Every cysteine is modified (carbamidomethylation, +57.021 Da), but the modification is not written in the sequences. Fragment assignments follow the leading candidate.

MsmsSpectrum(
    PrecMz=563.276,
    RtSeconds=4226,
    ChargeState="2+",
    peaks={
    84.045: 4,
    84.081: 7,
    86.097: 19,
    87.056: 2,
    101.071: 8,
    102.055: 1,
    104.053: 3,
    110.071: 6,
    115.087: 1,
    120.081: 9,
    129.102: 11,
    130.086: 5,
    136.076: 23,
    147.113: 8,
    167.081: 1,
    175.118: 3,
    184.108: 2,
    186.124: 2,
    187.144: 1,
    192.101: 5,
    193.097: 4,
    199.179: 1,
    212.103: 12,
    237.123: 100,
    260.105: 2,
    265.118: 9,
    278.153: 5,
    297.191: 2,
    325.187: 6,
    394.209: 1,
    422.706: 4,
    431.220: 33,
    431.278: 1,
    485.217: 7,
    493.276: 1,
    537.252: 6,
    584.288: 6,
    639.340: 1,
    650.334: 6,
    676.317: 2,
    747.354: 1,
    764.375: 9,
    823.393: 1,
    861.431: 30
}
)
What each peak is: 84.081: imm(K-17), 86.097: imm(L/I), 87.056: imm(N), 104.053: imm(M), 129.102: y1-18, 130.086: y1-17, 136.076: imm(Y), 147.113: y1, 184.108: internal PN-28, 212.103: internal PN, 237.123: a2, 260.105: internal CV, 265.118: b2, 278.153: y2, 325.187: internal PNI, 422.706: y7-17^2+, 431.220: y7^2+, 485.217: internal PNIC, 537.252: y4, 584.288: internal PNICV, 650.334: y5, 747.354: y6-17, 764.375: y6, 861.431: y7
Assignment: TYPNICVMK - confident
Modifications: only the fixed ones
Intensity explained: 85%
Bond coverage: 6 of 8
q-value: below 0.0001
Species: Nematostella vectensis
Observed mass: 1124.537 Da
Order not shown by the fragments: T1-Y2, C6-V7

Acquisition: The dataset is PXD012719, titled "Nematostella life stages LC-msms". Organism of origin: Nematostella vectensis. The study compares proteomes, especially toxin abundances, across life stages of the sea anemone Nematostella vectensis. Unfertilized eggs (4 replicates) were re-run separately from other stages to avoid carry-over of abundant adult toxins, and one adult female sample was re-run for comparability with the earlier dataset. The digestion used trypsin. Acquisition details: instrument Q Exactive, fragmentation HCD.